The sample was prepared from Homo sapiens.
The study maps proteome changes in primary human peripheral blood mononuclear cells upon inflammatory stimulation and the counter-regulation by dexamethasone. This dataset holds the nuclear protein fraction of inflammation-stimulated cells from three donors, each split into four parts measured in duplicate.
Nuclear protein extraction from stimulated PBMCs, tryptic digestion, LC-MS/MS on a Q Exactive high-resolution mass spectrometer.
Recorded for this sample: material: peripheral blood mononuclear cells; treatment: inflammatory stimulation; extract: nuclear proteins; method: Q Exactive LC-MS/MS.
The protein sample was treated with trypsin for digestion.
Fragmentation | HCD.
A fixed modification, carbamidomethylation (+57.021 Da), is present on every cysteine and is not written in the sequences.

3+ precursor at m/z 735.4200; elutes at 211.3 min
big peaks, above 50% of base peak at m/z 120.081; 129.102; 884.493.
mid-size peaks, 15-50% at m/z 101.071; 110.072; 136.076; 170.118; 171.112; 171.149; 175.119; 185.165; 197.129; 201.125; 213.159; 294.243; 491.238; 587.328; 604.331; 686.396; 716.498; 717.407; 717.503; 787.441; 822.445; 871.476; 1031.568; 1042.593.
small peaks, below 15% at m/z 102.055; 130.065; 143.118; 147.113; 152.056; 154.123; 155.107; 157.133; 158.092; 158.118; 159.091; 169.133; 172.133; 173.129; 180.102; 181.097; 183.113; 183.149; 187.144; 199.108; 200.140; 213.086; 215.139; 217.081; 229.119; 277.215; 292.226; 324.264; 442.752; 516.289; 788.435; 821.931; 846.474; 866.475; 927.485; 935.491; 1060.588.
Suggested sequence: KSVVGFVELTIFPTVANLNR (confidence 0.90)
Modified residues: none; Formula: C102H166N26O28; Mass error: +0.8 ppm; Share of listed intensity explained: 35%; Protein: Transcription initiation factor TFIID subunit 2 (TAF2, Q6P1X5); Organism: Homo sapiens; Measured neutral mass: 2203.238 Da; Residues whose order the peaks leave open: K1-E8, L9-I11, N17-N19
What each peak is: 102.055 imm(E), 120.081 imm(F), 158.092 y1-NH3, 175.119 y1, 199.108 b2-NH3, 442.752 y8++, 516.289 y4, 587.328 y5, 686.396 y6, 787.441 y7, 846.474 b8, 884.493 y8, 1031.568 y9, 1042.593 b10-H2O